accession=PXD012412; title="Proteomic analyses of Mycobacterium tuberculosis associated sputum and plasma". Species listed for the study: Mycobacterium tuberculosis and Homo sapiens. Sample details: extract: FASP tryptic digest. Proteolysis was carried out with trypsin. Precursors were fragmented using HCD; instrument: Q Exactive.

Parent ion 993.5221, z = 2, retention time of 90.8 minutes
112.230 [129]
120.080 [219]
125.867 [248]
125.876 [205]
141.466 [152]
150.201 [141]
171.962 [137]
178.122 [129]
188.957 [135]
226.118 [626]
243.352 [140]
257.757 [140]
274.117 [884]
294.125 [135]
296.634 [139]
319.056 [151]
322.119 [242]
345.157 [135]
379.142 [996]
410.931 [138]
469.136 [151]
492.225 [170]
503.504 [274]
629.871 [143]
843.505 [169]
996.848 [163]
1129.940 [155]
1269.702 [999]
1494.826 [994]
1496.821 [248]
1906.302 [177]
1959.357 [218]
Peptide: FC[Propionamide]GLPQPETVGQLGTVLR
Assignment confidence: 40%
Not ruled out: something else 60%
Ions assigned: y(8) = 843.505; y(12) = 1269.702; y(14) = 1494.826; b(2) = 322.119; b(3) = 379.142; b(4) = 492.225; a(2) = 294.125; int PQ = 226.118; int C[Propionamide]GL = 345.157; imm F = 120.080